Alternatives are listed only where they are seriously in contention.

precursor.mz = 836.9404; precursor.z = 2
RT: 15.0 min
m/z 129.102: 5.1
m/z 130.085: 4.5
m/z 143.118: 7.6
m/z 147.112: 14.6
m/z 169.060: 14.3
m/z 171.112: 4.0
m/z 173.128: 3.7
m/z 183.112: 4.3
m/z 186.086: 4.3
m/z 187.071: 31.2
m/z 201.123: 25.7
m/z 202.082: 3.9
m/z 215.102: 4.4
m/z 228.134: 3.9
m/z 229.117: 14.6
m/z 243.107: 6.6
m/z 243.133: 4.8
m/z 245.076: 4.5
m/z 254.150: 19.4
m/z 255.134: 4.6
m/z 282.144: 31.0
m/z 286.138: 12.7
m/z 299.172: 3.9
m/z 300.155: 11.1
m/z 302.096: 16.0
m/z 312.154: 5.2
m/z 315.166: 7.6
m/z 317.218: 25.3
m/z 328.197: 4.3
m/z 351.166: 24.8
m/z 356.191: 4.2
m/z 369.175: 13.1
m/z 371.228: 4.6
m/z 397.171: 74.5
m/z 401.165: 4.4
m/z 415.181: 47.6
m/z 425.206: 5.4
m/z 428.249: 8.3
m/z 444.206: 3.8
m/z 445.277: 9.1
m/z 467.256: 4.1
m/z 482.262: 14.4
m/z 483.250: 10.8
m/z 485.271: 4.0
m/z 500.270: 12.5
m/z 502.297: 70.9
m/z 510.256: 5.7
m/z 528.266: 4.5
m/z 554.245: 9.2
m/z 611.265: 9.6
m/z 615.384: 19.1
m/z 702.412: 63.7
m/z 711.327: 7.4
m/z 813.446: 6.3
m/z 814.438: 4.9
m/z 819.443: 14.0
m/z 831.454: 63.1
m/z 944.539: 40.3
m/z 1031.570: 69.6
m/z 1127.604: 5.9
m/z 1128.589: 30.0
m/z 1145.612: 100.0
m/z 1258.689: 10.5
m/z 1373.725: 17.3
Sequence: EGLDINSLESLGQGIK
Confidence: near certain
Mods: none | Formula: C71H121N19O27 | Theoretical neutral mass: 1671.8679 Da | Precursor error: -1.0 ppm | Explained intensity: 84% | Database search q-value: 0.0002 | Precursor neutral mass: 1671.866 Da | Order not shown by the fragments: E1-G2, G14-I15
Peak identities:
1145.612: y11
397.171: b4-H2O
502.297: y5
1031.570: y10
702.412: y7
831.454: y8
415.181: b4
944.539: y9
187.071: b2
282.144: b3-H2O
1128.589: y11-NH3
201.123: int(SL)
317.218: y3
615.384: y6
1373.725: y13
147.112: y1
229.117: int(LD)
169.060: b2-H2O
286.138: int(GLD)
500.270: a5
300.155: b3
1258.689: y12
445.277: y4
428.249: y4-NH3
315.166: int(INS)
143.118: int(GL-CO)
711.327: b7-H2O
243.107: int(GQG)
813.446: y8-H2O
1127.604: y11-H2O
510.256: b5-H2O
129.102: y1-H2O
243.133: int(LE)
130.085: y1-NH3
528.266: b5
186.086: int(GQ)
183.112: int(SL-H2O)
356.191: int(LGQG)
171.112: int(GL)
485.271: y5-NH3
228.134: int(IN)
299.172: int(LGQ)
202.082: int(NS)
444.206: int(NSLE)
173.128: int(SL-CO)

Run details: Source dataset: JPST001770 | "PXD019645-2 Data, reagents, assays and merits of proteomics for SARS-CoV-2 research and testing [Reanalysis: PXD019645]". The proteins had been digested by trypsin. The measurements were made on Orbitrap Fusion Lumos.